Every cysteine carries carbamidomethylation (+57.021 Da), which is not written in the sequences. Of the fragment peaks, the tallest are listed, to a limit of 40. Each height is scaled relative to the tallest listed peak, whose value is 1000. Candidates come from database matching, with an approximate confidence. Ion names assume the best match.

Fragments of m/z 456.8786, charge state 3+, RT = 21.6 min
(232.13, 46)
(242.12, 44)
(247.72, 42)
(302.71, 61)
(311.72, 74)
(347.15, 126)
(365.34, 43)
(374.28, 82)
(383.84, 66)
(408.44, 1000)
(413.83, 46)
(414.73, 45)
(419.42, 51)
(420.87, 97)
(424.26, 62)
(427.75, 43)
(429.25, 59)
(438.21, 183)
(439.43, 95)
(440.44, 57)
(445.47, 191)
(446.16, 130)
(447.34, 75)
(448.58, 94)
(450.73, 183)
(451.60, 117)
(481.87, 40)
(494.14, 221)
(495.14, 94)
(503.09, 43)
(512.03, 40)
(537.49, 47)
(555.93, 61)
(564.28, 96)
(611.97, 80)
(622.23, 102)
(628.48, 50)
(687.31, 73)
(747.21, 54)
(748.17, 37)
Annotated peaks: 232.13 -> y2; 347.15 -> y3; 494.14 -> y4; 622.23 -> y5; 311.72 -> y5 2+; 564.28 -> y9 2+; 628.48 -> y10 2+; 242.12 -> b2; 747.21 -> b6; 374.28 -> b6 2+; 438.21 -> b7 2+; 495.14 -> y4 isotope
Likeliest peptide: LKECSEQFN(+0.98)GR
Match probability: 0.98
Runners-up: none close
Chemical formula: C56H89N17O21S; Error: +0.0 ppm

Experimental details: Protease: trypsin. MS2 fragmentation method: CID. Fragments were measured at unit resolution, so match them within 0.5 m/z.